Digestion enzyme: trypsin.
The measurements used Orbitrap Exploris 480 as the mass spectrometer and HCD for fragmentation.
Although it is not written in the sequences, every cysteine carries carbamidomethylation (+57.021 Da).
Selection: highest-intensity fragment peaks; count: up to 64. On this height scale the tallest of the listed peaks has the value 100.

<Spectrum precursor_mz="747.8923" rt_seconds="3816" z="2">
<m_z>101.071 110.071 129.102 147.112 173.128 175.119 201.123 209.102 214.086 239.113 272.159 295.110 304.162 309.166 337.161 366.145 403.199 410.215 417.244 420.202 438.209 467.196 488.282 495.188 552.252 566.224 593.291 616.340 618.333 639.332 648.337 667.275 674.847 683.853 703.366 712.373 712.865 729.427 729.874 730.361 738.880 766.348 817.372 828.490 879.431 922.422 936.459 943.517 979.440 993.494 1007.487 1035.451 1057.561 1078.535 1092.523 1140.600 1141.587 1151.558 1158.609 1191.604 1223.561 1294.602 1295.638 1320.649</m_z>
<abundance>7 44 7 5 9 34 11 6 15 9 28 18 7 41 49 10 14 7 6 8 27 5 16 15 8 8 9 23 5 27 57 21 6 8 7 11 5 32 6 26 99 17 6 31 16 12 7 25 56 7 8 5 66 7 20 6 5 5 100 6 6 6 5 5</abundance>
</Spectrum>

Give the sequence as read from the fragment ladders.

For the precursor at m/z 747.8923 in charge state 2+, the neutral mass is 1493.770 Da.

The y ladder begins at 19.018 (water plus a proton) and is read from the C-terminus:
y1 175.119: +156.101 = R
y2 304.162: +129.043 = E
y3 417.244: +113.082 = L/I
y4 488.282: +71.038 = A
y5 616.340: +128.058 = Q
y6 729.427: +113.087 = L/I
y7 828.490: +99.063 = V
y8 943.517: +115.027 = D
y9 1057.561: +114.044 = N
y10 1158.609: +101.048 = T
What is left from the last y ion to MH+: 336.17 = a gap that this step does not resolve

We read the b series from the N-terminus, starting from a proton (1.007):
b ion 337.161: +336.154 = a gap that this step does not resolve
b ion 438.209: +101.048 = T
b ion 552.252: +114.043 = N
b ion 667.275: +115.023 = D
b ion 766.348: +99.073 = V
b ion 879.431: +113.083 = L/I
b ion 1007.487: +128.056 = Q
b ion 1078.535: +71.048 = A
b ion 1191.604: +113.069 = L/I
b ion 1320.649: +129.045 = E
Whole peptide (MH+, less water) minus the last b ion: 156.12 = R

These steps get as far as <gap 336.154>TNDVLQALER, leaving the gaps open. Leu and Ile weigh the same, so both are written L.

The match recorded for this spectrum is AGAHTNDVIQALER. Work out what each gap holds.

Gap 336.154 -> AGAH (336.155)
Whole peptide: calculated 1493.759 Da, measured 1493.770.

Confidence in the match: 0.90
Fragment ions:
a2+	101.071
immonium H	110.071
y1+	175.119
int(AH)	209.102
int(HT)	239.113
y2+	304.162
a4+	309.166
b4+	337.161
a5+	410.215
y3+	417.244
b5-H2O+	420.202
b5+	438.209
y4+	488.282
b6+	552.252
y5+	616.340
y11-H2O++	639.332
y11++	648.337
b7+	667.275
y12-H2O++	674.847
y12++	683.853
y13-H2O++	703.366
y13++	712.373
y6+	729.427
precursor-H2O++	738.880
b8+	766.348
y7+	828.490
b9+	879.431
y8+	943.517
b10+	1007.487
y9+	1057.561
b11+	1078.535
y10-H2O+	1140.600
y10-NH3+	1141.587
y10+	1158.609
b12+	1191.604
b13+	1320.649